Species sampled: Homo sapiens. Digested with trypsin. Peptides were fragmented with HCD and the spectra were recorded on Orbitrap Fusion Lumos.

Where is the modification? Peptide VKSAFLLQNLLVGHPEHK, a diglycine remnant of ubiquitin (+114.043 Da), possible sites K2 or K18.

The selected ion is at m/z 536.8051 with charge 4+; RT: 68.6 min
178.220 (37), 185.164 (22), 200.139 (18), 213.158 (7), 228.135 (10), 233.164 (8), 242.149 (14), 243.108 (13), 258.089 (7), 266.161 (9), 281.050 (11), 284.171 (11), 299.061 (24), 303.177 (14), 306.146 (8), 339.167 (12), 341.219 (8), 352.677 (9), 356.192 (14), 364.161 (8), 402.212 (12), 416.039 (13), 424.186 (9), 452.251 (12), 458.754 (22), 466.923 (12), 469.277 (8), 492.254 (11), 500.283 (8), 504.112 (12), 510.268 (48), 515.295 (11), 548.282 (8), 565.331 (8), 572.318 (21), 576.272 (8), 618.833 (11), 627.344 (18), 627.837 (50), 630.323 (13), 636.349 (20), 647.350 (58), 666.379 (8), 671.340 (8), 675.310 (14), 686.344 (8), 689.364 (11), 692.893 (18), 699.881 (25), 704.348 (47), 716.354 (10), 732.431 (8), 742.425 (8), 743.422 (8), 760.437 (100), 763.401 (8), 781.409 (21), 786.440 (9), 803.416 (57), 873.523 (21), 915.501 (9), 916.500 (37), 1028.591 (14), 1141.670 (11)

VK(gg)SAFLLQNLLVGHPEHK, with K2 as the site. The evidence from b5 at 647.350, b6 at 760.437 and y7 at 803.416 fits K2 and not K18.

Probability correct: 99%
Fragment matches:
internal LV-CO: 185.164
internal NL-CO: 200.139
internal LV: 213.158
internal NL: 228.135
internal LQ: 242.149
internal QN: 243.108
y2-H2O: 266.161
y2: 284.171
internal SAF: 306.146
internal NLL: 341.219
y6++: 352.677
internal LQN: 356.192
internal HPE: 364.161
y7++: 402.212
y8++: 458.754
internal LLQN: 469.277
y4-H2O: 492.254
b4: 500.283
y4: 510.268
y9++: 515.295
internal K(gg)SAF: 548.282
y10++: 572.318
y11-H2O++: 627.344
y11-NH3++: 627.837
b5-NH3: 630.323
y11++: 636.349
b5: 647.350
y6-H2O: 686.344
y12++: 692.893
y6: 704.348
b6-H2O: 742.425
b6: 760.437
y7: 803.416
b7: 873.523
y8: 916.500